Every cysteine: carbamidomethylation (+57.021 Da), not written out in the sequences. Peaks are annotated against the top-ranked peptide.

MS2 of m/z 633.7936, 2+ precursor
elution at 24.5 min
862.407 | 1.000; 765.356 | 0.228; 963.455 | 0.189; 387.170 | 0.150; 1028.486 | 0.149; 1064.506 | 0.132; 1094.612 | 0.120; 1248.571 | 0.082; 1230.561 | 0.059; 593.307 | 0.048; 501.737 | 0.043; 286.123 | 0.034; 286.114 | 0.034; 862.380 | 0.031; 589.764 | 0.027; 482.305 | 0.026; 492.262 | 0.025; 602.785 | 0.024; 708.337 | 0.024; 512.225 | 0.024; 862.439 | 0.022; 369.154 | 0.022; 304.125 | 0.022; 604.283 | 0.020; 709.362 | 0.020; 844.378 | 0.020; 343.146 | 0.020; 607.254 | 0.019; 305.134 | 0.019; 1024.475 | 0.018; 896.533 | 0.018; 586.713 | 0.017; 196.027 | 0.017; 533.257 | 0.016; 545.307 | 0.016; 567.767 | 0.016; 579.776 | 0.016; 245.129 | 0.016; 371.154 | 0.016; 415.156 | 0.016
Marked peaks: y8 862.407, y7 765.356, y9 963.455, b4-H2O 387.170, y10 1064.506, y5 593.307, b3-H2O 286.123, y11-NH3^2+ 589.764, y4 492.262, y6 708.337, int TPGD 371.154
Likeliest peptide: AMTTPGDTSMVR (very high)
PTMs: none | Calculated mass: 1265.5744 Da | Bonds covered: 7 of 11 | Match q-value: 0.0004 | Protein's organism: Caulobacter vibrioides | Observed mass: 1265.573 Da | Termini: one end was not made by the enzyme

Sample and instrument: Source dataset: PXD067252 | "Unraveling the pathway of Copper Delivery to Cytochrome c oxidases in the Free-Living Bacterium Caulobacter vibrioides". Origin (species): Caulobacter vibrioides NA1000. Recorded for this sample: strain: NA1000; material: whole cells. Enzyme: trypsin. Measured on timsTOF Pro.